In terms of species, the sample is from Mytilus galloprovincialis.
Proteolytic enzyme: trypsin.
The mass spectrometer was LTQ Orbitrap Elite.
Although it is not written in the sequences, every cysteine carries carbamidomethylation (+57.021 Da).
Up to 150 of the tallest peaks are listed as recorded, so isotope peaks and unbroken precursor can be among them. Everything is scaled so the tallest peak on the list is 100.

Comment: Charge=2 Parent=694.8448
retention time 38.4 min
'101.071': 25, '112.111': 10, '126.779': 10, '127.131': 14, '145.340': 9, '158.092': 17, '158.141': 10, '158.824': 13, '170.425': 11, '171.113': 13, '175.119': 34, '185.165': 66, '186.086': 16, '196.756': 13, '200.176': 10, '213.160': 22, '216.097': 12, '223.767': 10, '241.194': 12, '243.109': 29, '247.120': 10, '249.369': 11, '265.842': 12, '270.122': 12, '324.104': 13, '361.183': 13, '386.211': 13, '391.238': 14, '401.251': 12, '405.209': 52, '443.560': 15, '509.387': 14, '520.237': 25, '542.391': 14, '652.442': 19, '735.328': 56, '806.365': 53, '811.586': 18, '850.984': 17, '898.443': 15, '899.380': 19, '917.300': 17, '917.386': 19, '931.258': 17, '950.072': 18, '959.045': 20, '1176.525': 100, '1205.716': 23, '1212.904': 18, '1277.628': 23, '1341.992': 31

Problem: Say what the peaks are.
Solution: [(101.07, "imm(Q)"), (158.09, "y1-NH3+"), (171.11, "internal LG"), (175.12, "y1+"), (185.17, "a2+"), (186.09, "internal GQ"), (213.16, "b2+"), (216.10, "internal SQ"), (243.11, "internal GGQ"), (405.21, "y3+"), (520.24, "y4+"), (735.33, "y6+"), (806.37, "y7+"), (1176.53, "y11+")]

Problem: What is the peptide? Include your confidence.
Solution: VLGGQQASQDTER
ID confidence: 98%